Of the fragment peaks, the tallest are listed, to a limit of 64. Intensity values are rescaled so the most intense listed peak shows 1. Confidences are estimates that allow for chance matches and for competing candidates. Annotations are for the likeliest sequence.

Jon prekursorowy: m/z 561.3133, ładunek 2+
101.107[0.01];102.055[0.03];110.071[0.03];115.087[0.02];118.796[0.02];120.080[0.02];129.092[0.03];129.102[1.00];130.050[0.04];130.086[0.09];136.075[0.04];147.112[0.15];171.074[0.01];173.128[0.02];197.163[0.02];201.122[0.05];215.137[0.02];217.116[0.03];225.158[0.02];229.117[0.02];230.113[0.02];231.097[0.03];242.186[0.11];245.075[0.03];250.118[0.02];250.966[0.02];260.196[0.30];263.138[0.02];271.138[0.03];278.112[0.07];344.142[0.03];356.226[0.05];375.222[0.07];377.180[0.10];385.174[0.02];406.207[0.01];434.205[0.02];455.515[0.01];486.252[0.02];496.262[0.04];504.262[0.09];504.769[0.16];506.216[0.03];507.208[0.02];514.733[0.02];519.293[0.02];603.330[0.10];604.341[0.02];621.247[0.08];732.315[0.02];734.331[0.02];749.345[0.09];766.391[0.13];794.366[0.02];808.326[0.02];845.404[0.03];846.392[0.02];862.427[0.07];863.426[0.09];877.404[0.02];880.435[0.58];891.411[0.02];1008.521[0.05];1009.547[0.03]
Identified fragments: {"y1": 147.112, "y2": 260.196, "y3": 375.222, "y4": 504.262, "y5": 603.330, "y6": 766.391, "y7": 880.435, "y8": 1008.521, "y8(2+)": 504.769, "b2": 242.186, "b3": 356.226, "b4": 519.293, "b7": 862.427, "y1-H2O": 129.102, "y1-NH3": 130.086, "y4-H2O": 486.252, "y8-NH3(2+)": 496.262, "b2-NH3": 225.158, "b7-NH3": 845.404, "int VE-CO": 201.122, "int VE": 229.117, "int ED": 245.075, "int NY-CO": 250.118, "int YV": 263.138, "int NY": 278.112, "int VED": 344.142, "int NYV": 377.180, "int KNY": 406.207, "int YVED": 507.208, "immonium K": 101.107, "immonium E": 102.055, "immonium Y": 136.075}
Candidate peptides: {"IKNYVEDLK": "near certain"}
Error: -0.7 ppm | Intensity explained: 80% | Protein match: Large ribosomal subunit protein uL29 (rpmC, A0ABX6JFJ2) | Measured neutral mass: 1120.612 Da

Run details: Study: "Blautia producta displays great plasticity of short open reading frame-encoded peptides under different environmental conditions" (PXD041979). This sample is of Blautia producta ATCC 27340 = DSM 2950 origin. The sample: strain: DSM 2950; genome: CP039126; material: cells; time: exponential phase; medium: YCFA; extract: low-molecular-weight fraction, basic depletion (ACN/TEAB). Proteins were subjected to digestion with trypsin. Precursor fragmentation: HCD.